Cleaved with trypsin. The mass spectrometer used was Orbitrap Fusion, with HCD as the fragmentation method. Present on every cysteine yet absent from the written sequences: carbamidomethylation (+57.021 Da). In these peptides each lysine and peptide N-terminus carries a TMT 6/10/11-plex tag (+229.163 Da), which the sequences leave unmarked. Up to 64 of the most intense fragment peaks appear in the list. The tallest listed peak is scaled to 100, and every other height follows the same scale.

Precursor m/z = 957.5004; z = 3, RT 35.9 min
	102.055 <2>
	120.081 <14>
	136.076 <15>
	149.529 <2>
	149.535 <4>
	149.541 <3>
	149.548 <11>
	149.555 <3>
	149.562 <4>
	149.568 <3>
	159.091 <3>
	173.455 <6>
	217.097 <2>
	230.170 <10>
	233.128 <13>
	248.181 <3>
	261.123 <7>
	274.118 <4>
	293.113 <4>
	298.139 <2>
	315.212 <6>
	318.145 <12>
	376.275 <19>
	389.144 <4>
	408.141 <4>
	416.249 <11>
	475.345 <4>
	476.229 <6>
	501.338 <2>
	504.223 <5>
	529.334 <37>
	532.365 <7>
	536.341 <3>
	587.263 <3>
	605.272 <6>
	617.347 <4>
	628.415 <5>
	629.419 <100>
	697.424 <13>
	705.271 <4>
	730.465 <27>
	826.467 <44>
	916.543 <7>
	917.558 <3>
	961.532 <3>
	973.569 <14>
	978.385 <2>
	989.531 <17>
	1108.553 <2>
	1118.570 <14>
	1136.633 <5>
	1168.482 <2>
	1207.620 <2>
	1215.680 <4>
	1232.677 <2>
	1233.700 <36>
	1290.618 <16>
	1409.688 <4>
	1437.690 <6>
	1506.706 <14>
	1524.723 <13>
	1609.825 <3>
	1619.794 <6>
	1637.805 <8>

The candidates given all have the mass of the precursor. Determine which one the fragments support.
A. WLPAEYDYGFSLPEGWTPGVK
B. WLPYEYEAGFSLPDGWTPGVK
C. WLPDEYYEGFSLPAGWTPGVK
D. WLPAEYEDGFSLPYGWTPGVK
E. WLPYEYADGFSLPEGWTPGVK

Option D: WLPAEYEDGFSLPYGWTPGVK. Matching the b and y ions to the spectrum gives 13 for A, 10 for B, 10 for C, 20 for D and 10 for E.

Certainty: very strong
Peak assignments: 376.275 -> y1 | 475.345 -> y2 | 532.365 -> y3 | 629.419 -> y4 | 315.212 -> y4++ | 730.465 -> y5 | 916.543 -> y6 | 973.569 -> y7 | 1136.633 -> y8 | 617.347 -> y9++ | 416.249 -> b1 | 529.334 -> b2 | 697.424 -> b4 | 826.467 -> b5 | 989.531 -> b6 | 1118.570 -> b7 | 1290.618 -> b9 | 1437.690 -> b10 | 1524.723 -> b11 | 1637.805 -> b12 | 1215.680 -> y9-H2O | 1506.706 -> b11-H2O | 1619.794 -> b12-H2O | 501.338 -> a2 | 961.532 -> a6 | 1409.688 -> a10 | 233.128 -> int(PY-CO) | 261.123 -> int(PY) | 293.113 -> int(EY) | 298.139 -> int(PAE) | 318.145 -> int(PYG) | 408.141 -> int(YED) | 504.223 -> int(PYGW) | 605.272 -> int(PYGWT) | 705.271 -> int(PAEYED) | 102.055 -> imm E | 120.081 -> imm F | 136.076 -> imm Y | 159.091 -> imm W | 230.170 -> intact tag